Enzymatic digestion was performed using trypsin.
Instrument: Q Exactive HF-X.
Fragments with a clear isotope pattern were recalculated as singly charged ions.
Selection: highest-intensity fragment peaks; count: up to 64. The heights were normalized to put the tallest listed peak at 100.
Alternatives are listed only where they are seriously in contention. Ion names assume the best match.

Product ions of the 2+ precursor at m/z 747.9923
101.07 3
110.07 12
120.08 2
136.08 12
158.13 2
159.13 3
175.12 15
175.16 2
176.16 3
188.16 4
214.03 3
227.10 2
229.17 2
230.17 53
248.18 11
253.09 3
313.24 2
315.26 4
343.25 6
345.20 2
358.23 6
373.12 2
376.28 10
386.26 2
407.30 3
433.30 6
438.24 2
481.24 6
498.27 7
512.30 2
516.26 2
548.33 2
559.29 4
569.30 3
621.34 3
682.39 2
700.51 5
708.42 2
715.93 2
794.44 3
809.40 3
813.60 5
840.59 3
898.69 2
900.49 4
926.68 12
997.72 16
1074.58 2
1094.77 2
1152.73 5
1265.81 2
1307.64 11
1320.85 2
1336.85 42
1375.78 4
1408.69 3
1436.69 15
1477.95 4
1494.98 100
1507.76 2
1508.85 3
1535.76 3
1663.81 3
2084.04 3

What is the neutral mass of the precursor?
1493.970 Da, obtained as 2 × (m/z − 1.00728).

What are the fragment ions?
- 175.12: y1
- 498.27: y4
- 569.30: y5
- 682.39: y6
- 1152.73: y8
- 343.25: b1
- 700.51: b2
- 813.60: b3
- 926.68: b4
- 997.72: b5
- 1094.77: b6
- 481.24: y4-NH3
- 315.26: a1
- 898.69: a4
- 1494.98: parent
- 230.17: tag ion

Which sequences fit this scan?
{"(+229.16)-IK(+229.16)IIAPPER": 0.99}

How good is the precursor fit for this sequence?
Since the calculated m/z is 747.9922, the error works out to +0.1 ppm.